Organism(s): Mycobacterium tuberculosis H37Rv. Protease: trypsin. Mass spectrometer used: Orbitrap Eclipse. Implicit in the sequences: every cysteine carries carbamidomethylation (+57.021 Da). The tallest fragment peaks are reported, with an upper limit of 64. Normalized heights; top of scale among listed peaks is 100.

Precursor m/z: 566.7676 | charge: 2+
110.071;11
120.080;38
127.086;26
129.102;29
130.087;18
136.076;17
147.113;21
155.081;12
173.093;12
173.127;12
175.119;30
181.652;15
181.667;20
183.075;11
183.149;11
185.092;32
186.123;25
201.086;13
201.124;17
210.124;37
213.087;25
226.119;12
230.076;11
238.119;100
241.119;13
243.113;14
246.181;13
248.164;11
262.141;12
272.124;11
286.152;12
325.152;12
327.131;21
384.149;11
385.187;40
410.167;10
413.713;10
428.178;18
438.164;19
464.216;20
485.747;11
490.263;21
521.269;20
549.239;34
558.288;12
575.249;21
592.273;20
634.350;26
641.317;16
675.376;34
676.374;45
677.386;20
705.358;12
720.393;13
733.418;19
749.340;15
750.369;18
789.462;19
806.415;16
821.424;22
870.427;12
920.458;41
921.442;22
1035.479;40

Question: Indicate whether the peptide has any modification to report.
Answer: Reportable modification: yes; oxidation on W7.

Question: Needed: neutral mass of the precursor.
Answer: Mass (neutral) 1131.521 Da, computed as (m/z − 1.00728) × 2.

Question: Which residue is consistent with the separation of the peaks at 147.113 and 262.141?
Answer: The match is aspartate (D): gap 115.028, residue mass 115.027.

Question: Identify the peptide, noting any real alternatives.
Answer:
1. PDNTIQW[Oxidation]DK: 90%

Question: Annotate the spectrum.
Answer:
| m/z | ion |
|---|---|
| 147.113 | y1 |
| 262.141 | y2 |
| 464.216 | y3 |
| 592.273 | y4 |
| 705.358 | y5 |
| 806.415 | y6 |
| 920.458 | y7 |
| 1035.479 | y8 |
| 213.087 | b2 |
| 327.131 | b3 |
| 428.178 | b4 |
| 129.102 | y1-H2O |
| 130.087 | y1-NH3 |
| 575.249 | y4-NH3 |
| 410.167 | b4-H2O |
| 185.092 | a2 |

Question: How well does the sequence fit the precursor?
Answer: The error is +0.9 ppm, given a calculated m/z of 566.7671.

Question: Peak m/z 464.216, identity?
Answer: m/z 464.216 is identified as y3, representing the last 3 residues (WDK), charge 1+.

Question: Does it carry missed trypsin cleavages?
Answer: No, none.